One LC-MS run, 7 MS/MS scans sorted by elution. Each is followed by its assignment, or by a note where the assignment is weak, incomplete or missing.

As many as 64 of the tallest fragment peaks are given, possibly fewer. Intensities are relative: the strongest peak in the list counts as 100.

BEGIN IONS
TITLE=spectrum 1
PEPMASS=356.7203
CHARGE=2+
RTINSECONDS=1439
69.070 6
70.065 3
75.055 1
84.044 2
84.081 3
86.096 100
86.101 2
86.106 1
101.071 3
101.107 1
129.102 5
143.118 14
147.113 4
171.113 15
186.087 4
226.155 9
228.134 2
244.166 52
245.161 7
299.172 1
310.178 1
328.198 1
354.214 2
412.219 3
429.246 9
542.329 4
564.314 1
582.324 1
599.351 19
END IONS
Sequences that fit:
#1 IGIGQPK: 0.90
Share of listed intensity explained: 93%
Measured neutral mass: 711.426 Da
Ions assigned: 70.07 = immonium P | 84.04 = immonium Q-NH3 | 84.08 = immonium K-NH3 | 86.10 = immonium L/I | 101.07 = immonium Q | 101.11 = immonium K | 129.10 = y1-H2O | 143.12 = a2 | 147.11 = y1 | 171.11 = b2 | 186.09 = int(GQ) | 226.16 = y2-H2O | 228.13 = int(GIG) | 244.17 = y2 | 299.17 = int(IGQ) | 354.21 = y3-H2O | 412.22 = y4-NH3 | 429.25 = y4 | 542.33 = y5 | 582.32 = y6-NH3 | 599.35 = y6

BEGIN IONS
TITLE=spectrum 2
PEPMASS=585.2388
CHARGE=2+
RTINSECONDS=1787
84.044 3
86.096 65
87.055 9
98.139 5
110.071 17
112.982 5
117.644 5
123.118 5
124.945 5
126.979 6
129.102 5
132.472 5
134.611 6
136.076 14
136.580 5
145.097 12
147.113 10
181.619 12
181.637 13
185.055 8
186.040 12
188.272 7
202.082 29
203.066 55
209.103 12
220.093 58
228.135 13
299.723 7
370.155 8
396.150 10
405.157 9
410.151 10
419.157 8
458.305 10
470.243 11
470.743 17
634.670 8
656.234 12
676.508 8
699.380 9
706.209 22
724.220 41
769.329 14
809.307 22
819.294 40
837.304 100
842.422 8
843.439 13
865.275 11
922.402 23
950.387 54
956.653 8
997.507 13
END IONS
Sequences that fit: none found
Measured neutral mass: 1168.463 Da

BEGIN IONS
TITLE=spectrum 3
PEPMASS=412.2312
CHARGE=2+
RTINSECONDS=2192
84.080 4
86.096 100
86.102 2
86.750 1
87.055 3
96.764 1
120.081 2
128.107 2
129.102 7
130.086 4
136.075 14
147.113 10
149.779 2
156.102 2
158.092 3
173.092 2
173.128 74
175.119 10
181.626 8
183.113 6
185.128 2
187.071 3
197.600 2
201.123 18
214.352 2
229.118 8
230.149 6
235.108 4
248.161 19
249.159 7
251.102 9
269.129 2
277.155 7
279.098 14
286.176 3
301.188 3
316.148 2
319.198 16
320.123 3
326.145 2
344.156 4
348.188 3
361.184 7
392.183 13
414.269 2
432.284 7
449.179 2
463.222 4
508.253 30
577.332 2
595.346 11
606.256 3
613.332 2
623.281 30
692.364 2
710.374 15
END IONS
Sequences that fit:
#1 IDYLATK: 0.95
Share of listed intensity explained: 59%
Measured neutral mass: 822.448 Da
Ions assigned: 84.08 = immonium K-NH3 | 86.10 = immonium L/I | 129.10 = y1-H2O | 130.09 = y1-NH3 | 136.08 = immonium Y | 147.11 = y1 | 173.09 = int(AT) | 185.13 = int(LA) | 201.12 = a2 | 229.12 = b2 | 230.15 = y2-H2O | 248.16 = y2 | 249.16 = int(YL-CO) | 251.10 = int(DY-CO) | 277.16 = int(YL) | 279.10 = int(DY) | 286.18 = int(LAT) | 301.19 = y3-H2O | 319.20 = y3 | 392.18 = b3 | 414.27 = y4-H2O | 432.28 = y4 | 463.22 = int(DYLA) | 577.33 = y5-H2O | 595.35 = y5 | 692.36 = y6-H2O | 710.37 = y6

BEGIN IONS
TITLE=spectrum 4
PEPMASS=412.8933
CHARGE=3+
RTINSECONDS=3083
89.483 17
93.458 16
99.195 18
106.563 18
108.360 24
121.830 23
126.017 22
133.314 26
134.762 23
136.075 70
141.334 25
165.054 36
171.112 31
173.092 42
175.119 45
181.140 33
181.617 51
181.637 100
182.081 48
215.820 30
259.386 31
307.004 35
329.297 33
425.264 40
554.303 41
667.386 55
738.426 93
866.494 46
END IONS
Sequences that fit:
#1 VAAEQALEHLR: 0.99
Share of listed intensity explained: 33%
Measured neutral mass: 1235.658 Da
Ions assigned: 171.11 = b2 | 175.12 = y1 | 425.26 = y3 | 554.30 = y4 | 667.39 = y5 | 738.43 = y6 | 866.49 = y7

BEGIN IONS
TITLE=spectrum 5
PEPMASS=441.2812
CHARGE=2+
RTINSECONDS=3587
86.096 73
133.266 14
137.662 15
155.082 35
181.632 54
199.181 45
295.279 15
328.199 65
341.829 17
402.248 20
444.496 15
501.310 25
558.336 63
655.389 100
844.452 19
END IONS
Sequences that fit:
#1 ILPGVGGLR: 0.95
Share of listed intensity explained: 74%
Measured neutral mass: 880.548 Da
Ions assigned: 86.10 = immonium L/I | 155.08 = int(PG) | 199.18 = a2 | 328.20 = y7(2+) | 402.25 = y4 | 501.31 = y5 | 558.34 = y6 | 655.39 = y7

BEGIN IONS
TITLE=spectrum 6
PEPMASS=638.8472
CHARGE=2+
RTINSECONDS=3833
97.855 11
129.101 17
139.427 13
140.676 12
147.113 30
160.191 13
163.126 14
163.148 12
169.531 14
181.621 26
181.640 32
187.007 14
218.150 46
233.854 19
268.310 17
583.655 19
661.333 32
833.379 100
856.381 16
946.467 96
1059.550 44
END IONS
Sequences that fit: unidentified
Measured neutral mass: 1275.680 Da

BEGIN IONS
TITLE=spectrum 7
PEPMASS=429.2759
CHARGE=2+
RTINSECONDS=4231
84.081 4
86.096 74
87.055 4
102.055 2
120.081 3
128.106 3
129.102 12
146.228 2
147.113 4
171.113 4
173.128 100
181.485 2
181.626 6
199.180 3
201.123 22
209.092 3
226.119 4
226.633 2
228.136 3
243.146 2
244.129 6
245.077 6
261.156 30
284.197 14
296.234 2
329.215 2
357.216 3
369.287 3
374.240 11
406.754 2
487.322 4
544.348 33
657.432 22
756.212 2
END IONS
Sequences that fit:
#1 SLIGLINK: 0.95
Share of listed intensity explained: 88%
Measured neutral mass: 856.537 Da
Ions assigned: 84.08 = immonium K-NH3 | 86.10 = immonium L/I | 87.06 = immonium N | 129.10 = y1-H2O | 147.11 = y1 | 171.11 = int(IG) | 173.13 = a2 | 201.12 = b2 | 228.14 = int(IN) | 243.15 = y2-H2O | 244.13 = y2-NH3 | 261.16 = y2 | 284.20 = int(LIG) | 329.22 = y6(2+) | 357.22 = y3-NH3 | 374.24 = y3 | 487.32 = y4 | 544.35 = y5 | 657.43 = y6

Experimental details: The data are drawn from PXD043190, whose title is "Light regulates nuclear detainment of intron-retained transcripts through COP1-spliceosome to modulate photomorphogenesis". Origin (species): Arabidopsis thaliana. Recorded for this sample: genotype: DCS1 overexpression (YFP tag); treatment: immunoprecipitation bait DCS1 (YFP tag). Proteins were proteolysed with trypsin. The instrument in this experiment was Orbitrap Fusion; ions were fragmented by HCD.